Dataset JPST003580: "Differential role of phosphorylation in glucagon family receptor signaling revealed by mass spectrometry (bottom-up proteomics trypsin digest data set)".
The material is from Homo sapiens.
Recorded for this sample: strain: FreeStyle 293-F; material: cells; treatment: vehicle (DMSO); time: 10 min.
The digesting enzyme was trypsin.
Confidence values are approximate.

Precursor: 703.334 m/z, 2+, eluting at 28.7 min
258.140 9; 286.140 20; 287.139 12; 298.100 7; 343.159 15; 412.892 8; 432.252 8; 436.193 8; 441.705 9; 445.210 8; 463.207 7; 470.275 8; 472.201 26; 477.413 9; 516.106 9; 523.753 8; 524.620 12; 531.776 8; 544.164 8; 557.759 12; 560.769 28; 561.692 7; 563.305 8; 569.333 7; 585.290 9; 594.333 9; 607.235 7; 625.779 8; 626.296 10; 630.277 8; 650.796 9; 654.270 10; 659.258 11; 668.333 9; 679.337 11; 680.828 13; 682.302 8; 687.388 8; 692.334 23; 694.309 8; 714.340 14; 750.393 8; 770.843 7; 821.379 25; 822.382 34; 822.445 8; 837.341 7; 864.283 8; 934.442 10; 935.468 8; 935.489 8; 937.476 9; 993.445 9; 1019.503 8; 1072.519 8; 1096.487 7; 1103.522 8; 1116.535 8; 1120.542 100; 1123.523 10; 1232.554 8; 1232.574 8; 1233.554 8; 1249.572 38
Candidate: [Carbamidomethyl]-VEGELEEMERK 85%
Elemental formula: C57H96N16O23S | Theoretical neutral mass: 1404.6555 Da | Bonds covered: 9 of 10 | From protein: Myosin-10 (MYH10, P35580) | Location: 871-881 | Precursor neutral mass: 1404.653 Da
Peak annotations:
258.140 9 a2; 286.140 20 b2; 287.139 12 ?; 298.100 7 ?; 343.159 15 b3; 412.892 8 ?; 432.252 8 y3; 436.193 8 ?; 441.705 9 ?; 445.210 8 ?; 463.207 7 ?; 470.275 8 ?; 472.201 26 b4; 477.413 9 ?; 516.106 9 ?; 523.753 8 y8-NH3^2+; 524.620 12 ?; 531.776 8 ?; 544.164 8 ?; 557.759 12 ?; 560.769 28 y9^2+; 561.692 7 ?; 563.305 8 y4; 569.333 7 ?; 585.290 9 b5; 594.333 9 ?; 607.235 7 ?; 625.779 8 ?; 626.296 10 ?; 630.277 8 b10^2+; 650.796 9 ?; 654.270 10 ?; 659.258 11 ?; 668.333 9 ?; 679.337 11 ?; 680.828 13 ?; 682.302 8 ?; 687.388 8 ?; 692.334 23 y5; 694.309 8 ?; 714.340 14 b6; 750.393 8 ?; 770.843 7 ?; 821.379 25 y6; 822.382 34 ?; 822.445 8 ?; 837.341 7 ?; 864.283 8 ?; 934.442 10 ?; 935.468 8 ?; 935.489 8 ?; 937.476 9 ?; 993.445 9 ?; 1019.503 8 ?; 1072.519 8 ?; 1096.487 7 ?; 1103.522 8 y9-NH3; 1116.535 8 ?; 1120.542 100 y9; 1123.523 10 ?; 1232.554 8 y10-NH3; 1232.574 8 ?; 1233.554 8 y10-NH3 isotope; 1249.572 38 y10